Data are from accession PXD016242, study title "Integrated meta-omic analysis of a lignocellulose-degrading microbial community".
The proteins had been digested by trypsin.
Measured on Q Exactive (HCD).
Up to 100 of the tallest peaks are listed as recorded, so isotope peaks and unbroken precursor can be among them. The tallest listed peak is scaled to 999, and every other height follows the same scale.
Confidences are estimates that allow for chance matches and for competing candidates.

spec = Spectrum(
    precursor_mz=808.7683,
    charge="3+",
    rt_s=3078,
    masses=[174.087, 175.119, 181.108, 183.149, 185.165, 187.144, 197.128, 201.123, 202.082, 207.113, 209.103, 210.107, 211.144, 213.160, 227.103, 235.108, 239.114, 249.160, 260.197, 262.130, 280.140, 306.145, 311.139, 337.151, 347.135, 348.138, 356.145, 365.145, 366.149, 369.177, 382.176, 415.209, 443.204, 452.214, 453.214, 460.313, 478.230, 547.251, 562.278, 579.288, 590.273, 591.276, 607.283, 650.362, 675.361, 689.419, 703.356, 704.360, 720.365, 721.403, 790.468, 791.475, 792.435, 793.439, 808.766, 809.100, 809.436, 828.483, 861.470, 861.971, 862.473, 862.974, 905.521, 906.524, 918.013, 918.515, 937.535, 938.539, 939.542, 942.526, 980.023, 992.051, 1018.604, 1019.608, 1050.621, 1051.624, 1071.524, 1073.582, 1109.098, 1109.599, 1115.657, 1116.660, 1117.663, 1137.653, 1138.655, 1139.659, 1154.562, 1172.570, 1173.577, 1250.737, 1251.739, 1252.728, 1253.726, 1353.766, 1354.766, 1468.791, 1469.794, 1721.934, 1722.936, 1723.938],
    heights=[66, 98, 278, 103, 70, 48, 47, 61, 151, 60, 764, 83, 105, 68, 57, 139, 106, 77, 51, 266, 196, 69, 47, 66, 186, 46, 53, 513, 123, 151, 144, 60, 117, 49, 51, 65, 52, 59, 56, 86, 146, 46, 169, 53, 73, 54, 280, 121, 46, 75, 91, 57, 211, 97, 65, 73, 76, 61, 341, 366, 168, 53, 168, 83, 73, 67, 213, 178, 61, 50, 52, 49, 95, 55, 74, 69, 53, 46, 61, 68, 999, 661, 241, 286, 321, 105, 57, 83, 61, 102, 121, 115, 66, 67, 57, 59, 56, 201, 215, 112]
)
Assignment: HAAYFLPGVDTHPLIAASQFLR (99%)
Modified residues: none; Molecular formula: C114H170N30O29; Calculated mass: 2423.2750 Da; Protein match: Succinyl-diaminopimelate desuccinylase (COPRO5265_1515, B5Y693); Protein positions: 210-231; Taxon: Coprothermobacter proteolyticus; Observed mass: 2423.283 Da
Ion assignments:
| m/z | ion |
|---|---|
| 175.119 | y(1) |
| 181.108 | a(2) |
| 183.149 | internal LP-CO |
| 207.113 | internal AY-CO |
| 209.103 | b(2) |
| 210.107 | b(2) isotope |
| 211.144 | internal LP |
| 235.108 | internal AY |
| 239.114 | internal TH |
| 262.130 | b(3)-H2O |
| 280.140 | b(3) |
| 306.145 | internal AAY |
| 311.139 | internal YF |
| 369.177 | internal PGVD |
| 382.176 | internal AYF |
| 415.209 | a(4) |
| 443.204 | b(4) |
| 453.214 | internal AAYF |
| 562.278 | a(5) |
| 590.273 | b(5) |
| 591.276 | b(5) isotope |
| 607.283 | internal PGVDTH |
| 650.362 | y(5) |
| 675.361 | a(6) |
| 703.356 | b(6) |
| 704.360 | b(6) isotope |
| 721.403 | y(6) |
| 792.435 | y(7) |
| 793.439 | y(7) isotope |
| 808.766 | p^3 |
| 809.100 | p^3 isotope |
| 809.436 | p^3 2nd isotope |
| 861.470 | y(16)^2 |
| 861.971 | y(16)^2 isotope |
| 862.473 | y(16)^2 2nd isotope |
| 862.974 | y(16)^2 3rd isotope |
| 905.521 | y(8) |
| 906.524 | y(8) isotope |
| 918.013 | y(17)^2 |
| 918.515 | y(17)^2 isotope |
| 1018.604 | y(9) |
| 1019.608 | y(9) isotope |
| 1071.524 | b(10) |
| 1115.657 | y(10) |
| 1116.660 | y(10) isotope |
| 1117.663 | y(10) 2nd isotope |
| 1154.562 | b(11)-H2O |
| 1172.570 | b(11) |
| 1173.577 | b(11) isotope |
| 1353.766 | y(12) |
| 1354.766 | y(12) isotope |
| 1468.791 | y(13) |
| 1469.794 | y(13) isotope |
| 1721.934 | y(16) |
| 1722.936 | y(16) isotope |
| 1723.938 | y(16) 2nd isotope |